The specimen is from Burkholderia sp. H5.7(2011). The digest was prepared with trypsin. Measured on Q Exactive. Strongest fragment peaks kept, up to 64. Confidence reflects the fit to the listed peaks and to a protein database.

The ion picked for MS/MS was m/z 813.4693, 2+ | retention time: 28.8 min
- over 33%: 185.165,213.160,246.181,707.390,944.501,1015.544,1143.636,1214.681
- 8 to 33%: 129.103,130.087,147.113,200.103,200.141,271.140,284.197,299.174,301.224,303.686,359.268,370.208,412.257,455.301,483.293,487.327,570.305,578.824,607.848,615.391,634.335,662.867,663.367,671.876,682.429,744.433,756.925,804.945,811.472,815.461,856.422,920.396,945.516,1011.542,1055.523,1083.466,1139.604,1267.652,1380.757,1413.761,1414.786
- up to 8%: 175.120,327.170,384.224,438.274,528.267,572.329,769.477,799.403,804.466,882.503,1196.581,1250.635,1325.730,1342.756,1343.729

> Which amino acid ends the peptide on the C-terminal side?
Residue: lysine (K).

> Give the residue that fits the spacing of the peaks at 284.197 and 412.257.
With a residue mass of 128.059, glutamine (Q) matches the gap of 128.060.

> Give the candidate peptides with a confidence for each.
1) IVAQAKAEAEQQIVK (0.99)

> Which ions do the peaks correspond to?
129.103 y1-H2O; 130.087 y1-NH3; 147.113 y1; 185.165 a2; 200.103 int. AQ; 200.141 int. AK; 213.160 b2; 246.181 y2; 271.140 int. AQA; 284.197 b3; 299.174 int. VAQ; 359.268 y3; 370.208 int. QQI; 412.257 b4; 455.301 a5; 483.293 b5; 487.327 y4; 570.305 b11²⁺; 572.329 y10²⁺; 607.848 y11²⁺; 615.391 y5; 634.335 b12²⁺; 662.867 y12-H2O²⁺; 663.367 y12-NH3²⁺; 671.876 y12²⁺; 682.429 b7; 707.390 y13²⁺; 744.433 y6; 756.925 y14²⁺; 804.466 precursor-H2O²⁺; 804.945 precursor-NH3²⁺; 811.472 b8; 815.461 y7; 882.503 b9; 944.501 y8; 1011.542 b10; 1015.544 y9; 1139.604 b11; 1143.636 y10; 1214.681 y11; 1250.635 b12-NH3; 1267.652 b12; 1325.730 y12-NH3; 1342.756 y12; 1380.757 b13; 1413.761 y13

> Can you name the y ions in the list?
y1, y2, y3, y4, y5, y6, y7, y8, y9, y10, y11, y12, y13 and y14.

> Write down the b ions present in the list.
b2, b3, b4, b5, b7, b8, b9, b10, b11, b12 and b13.

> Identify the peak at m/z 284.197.
m/z 284.197 represents b3, namely the first 3 residues (IVA), charge 1+.